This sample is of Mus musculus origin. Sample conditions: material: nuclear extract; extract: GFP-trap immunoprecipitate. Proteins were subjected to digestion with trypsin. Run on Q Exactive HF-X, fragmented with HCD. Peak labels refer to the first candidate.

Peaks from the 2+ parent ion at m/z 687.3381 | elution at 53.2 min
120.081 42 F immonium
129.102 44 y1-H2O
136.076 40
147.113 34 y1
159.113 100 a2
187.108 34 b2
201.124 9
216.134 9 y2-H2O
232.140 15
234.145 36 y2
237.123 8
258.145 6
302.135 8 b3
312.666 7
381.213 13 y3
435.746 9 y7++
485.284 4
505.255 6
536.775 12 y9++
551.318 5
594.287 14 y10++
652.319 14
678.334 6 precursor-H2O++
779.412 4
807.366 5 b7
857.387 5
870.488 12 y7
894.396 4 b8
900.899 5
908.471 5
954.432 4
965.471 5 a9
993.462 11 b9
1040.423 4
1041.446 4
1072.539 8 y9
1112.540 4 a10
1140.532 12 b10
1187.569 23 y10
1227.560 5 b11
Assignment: SVDSDFRSVFSK (99%)
Modified residues: none
Elemental formula: C60H92N16O21
Mass error: -0.5 ppm
Matched intensity: 76%
Cleavages seen: 8 of 11
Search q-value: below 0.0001
Source protein: E3 SUMO-protein ligase RanBP2 (Ranbp2, Q9ERU9)
Protein's organism: Mus musculus
Precursor neutral mass: 1372.662 Da